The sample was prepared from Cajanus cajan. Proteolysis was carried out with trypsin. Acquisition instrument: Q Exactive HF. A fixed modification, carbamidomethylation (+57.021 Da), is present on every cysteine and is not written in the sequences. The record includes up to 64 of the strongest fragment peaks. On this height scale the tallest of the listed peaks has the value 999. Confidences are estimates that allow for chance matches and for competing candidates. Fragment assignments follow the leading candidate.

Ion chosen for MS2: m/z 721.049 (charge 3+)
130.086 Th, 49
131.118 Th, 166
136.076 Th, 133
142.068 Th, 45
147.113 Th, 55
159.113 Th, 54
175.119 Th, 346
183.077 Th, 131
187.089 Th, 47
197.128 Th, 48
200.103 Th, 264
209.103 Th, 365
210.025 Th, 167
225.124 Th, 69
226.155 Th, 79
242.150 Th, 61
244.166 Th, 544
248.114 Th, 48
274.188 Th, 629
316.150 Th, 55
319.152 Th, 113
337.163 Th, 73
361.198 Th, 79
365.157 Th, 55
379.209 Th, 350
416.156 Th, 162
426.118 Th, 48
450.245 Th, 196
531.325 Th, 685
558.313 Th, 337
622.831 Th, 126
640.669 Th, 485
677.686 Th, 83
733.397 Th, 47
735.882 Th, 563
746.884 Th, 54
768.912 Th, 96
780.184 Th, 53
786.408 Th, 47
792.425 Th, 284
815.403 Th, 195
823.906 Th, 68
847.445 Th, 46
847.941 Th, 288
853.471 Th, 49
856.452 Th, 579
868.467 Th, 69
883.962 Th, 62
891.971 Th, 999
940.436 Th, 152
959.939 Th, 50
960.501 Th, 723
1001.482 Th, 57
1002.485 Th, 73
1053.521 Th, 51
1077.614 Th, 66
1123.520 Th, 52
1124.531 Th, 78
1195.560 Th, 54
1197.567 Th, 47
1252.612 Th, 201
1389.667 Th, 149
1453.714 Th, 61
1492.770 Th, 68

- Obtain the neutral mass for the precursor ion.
  Evaluating 3 × (m/z − 1.00728) gives 2160.125 Da.

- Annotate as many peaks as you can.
  - y1, 175.119
- y2, 274.188
- y4, 531.325
- y9^2, 558.313
- y10^2, 622.831
- y12^2, 735.882
- y13^2, 792.425
- y14^2, 856.452
- y15^2, 891.971
- y16^2, 960.501
- y16^3, 640.669
- b2, 242.150
- b3, 379.209
- b4, 450.245
- y14-H2O^2, 847.445
- y14-NH3^2, 847.941
- b2-NH3, 225.124
- b3-H2O, 361.198
- int. AQ, 200.103
- int. HA, 209.103
- int. QHA, 337.163

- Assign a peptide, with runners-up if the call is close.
  LQHAQLPEEARELDKEVR (99%)